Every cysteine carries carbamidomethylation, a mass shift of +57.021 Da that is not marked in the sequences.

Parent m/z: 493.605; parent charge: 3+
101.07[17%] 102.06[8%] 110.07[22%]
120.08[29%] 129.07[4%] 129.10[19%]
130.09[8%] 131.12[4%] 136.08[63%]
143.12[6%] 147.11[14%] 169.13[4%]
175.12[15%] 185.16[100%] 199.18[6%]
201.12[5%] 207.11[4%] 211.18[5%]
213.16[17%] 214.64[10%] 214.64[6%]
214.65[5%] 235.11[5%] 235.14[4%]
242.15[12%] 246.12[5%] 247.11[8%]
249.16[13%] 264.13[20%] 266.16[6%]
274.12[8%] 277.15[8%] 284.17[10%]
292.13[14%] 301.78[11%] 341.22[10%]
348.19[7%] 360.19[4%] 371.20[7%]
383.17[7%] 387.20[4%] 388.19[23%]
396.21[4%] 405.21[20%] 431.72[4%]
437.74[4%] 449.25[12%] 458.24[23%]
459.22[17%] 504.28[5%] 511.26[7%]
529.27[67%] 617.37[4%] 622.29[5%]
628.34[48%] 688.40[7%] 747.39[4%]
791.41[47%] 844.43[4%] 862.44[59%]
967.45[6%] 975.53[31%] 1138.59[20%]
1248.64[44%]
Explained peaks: 185.16 = a2, 529.27 = y5, 136.08 = imm(Y), 862.44 = y8, 628.34 = y6, 791.41 = y7, 1248.64 = y11-H2O, 975.53 = y9, 458.24 = y4, 110.07 = imm(H), 1138.59 = y10, 264.13 = internal QY-CO, 405.21 = internal IQY, 129.10 = y1-H2O, 101.07 = imm(Q), 213.16 = b2, 292.13 = internal QY, 147.11 = y1, 249.16 = internal YL-CO, 242.15 = internal IQ, 341.22 = b3, 284.17 = y2, 130.09 = y1-NH3, 277.15 = internal YL, 371.20 = y3, 383.17 = internal ASSH, 511.26 = y5-H2O, 348.19 = internal YLA, 688.40 = b6, 266.16 = y2-H2O, 504.28 = b4, 235.11 = internal AY, 387.20 = y7-H2O^2, 431.72 = y8^2, 617.37 = b5, 207.11 = internal AY-CO, 844.43 = y8-H2O, 396.21 = y7^2
Peptide matches:
* VIQYLAYVASSHK - 0.99
Backbone bonds with an ion: 11 of 12; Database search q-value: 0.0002; Species: Homo sapiens

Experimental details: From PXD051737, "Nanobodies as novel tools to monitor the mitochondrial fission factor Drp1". Organism: Homo sapiens. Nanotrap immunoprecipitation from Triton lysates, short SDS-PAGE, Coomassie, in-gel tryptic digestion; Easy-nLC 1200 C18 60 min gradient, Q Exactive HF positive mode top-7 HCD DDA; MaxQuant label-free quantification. Conditions of this sample: strain: HEK293; material: cell lysate pull-down (bound fraction); extract: nanotrap immunoprecipitation. The protein sample was treated with trypsin for digestion. Instrument = Q Exactive HF. Peaks come from MaxQuant's processed lists, in which most multiply charged fragments are given as 1+.